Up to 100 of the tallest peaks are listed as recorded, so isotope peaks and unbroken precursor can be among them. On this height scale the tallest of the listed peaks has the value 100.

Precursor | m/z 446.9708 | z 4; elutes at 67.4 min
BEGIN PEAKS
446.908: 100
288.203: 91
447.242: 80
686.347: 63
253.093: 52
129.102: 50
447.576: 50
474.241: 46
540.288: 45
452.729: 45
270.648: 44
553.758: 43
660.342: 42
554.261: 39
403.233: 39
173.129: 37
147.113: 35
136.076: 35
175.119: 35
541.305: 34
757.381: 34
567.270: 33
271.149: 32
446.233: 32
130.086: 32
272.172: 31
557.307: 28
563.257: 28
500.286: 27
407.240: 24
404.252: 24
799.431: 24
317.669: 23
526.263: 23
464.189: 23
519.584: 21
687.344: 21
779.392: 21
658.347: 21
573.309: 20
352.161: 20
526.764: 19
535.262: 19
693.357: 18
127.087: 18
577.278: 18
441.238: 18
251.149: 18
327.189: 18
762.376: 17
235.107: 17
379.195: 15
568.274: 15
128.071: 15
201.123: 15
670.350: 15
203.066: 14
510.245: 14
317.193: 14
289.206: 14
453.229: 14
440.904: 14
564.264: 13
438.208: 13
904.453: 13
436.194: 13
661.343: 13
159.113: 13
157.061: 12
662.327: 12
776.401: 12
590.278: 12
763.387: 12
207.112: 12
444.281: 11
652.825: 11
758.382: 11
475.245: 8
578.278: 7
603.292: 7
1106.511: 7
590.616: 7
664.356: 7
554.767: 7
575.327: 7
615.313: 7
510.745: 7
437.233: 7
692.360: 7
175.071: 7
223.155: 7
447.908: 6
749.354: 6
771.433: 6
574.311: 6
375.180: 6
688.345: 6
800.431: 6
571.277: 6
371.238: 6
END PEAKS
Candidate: [Carbamyl]-GKDHVVSDFSEHGSLK
Certainty: 99%
Monoisotopic mass: 1783.8489 Da; Bond coverage: 11 of 15; Precursor neutral mass: 1783.854 Da
Assignments: 147.113 y1, 404.252 y4, 541.305 y5, 670.350 y6, 757.381 y7, 379.195 y7^2, 904.453 y8, 452.729 y8^2, 510.245 y9^2, 1106.511 y10, 553.758 y10^2, 603.292 y11^2, 652.825 y12^2, 519.584 y14^3, 129.102 y1-18, 130.086 y1-17, 464.189 b4-17, 563.257 b5-17, 662.327 b6-17, 749.354 b7-17, 375.180 b7-17^2, 352.161 int DHV, 453.229 y8^2 M+1, 510.745 y9^2 M+1, 554.261 y10^2 M+1, 554.767 y10^2 M+2, 564.264 b5-17 M+1, 758.382 y7 M+1

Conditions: The biological material was derived from Homo sapiens. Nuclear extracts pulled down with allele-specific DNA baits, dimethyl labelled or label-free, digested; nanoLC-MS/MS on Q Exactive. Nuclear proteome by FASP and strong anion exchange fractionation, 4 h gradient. The sample: strain: LoVo. Protease for the digest: trypsin. The experiment used HCD for fragmentation.